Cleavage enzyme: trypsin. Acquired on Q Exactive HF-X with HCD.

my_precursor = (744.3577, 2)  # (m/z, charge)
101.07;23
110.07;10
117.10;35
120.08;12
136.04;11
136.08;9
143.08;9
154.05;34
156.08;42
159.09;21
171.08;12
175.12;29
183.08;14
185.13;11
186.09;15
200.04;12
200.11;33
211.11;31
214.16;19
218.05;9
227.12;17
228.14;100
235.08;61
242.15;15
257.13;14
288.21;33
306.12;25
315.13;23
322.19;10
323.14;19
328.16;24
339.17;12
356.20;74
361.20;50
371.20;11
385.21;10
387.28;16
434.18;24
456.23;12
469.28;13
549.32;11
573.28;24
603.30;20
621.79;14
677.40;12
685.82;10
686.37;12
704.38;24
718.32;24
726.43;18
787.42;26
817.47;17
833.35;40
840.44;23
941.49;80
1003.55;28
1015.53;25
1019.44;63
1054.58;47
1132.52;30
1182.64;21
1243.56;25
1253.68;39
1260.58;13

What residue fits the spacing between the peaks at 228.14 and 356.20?
For a gap of 128.06, the match is glutamine (Q), with residue mass 128.06.

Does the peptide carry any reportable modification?
No, nothing to report.

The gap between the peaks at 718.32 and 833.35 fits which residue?
Observed difference: 115.03. Matching residue: aspartate (D). Residue mass: 115.03.

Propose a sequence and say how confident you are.
  VQQLWDDFQTAH (99%)

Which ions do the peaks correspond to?
156.08 (y1) | 227.12 (y2) | 328.16 (y3) | 456.23 (y4) | 603.30 (y5) | 718.32 (y6) | 833.35 (y7) | 1019.44 (y8) | 1132.52 (y9) | 1260.58 (y10) | 228.14 (b2) | 356.20 (b3) | 469.28 (b4) | 1243.56 (y10-NH3) | 621.79 (y10-H2O(2+)) | 685.82 (y11-H2O(2+)) | 211.11 (b2-NH3) | 339.17 (b3-NH3) | 101.07 (immonium Q) | 110.07 (immonium H) | 120.08 (immonium F) | 159.09 (immonium W)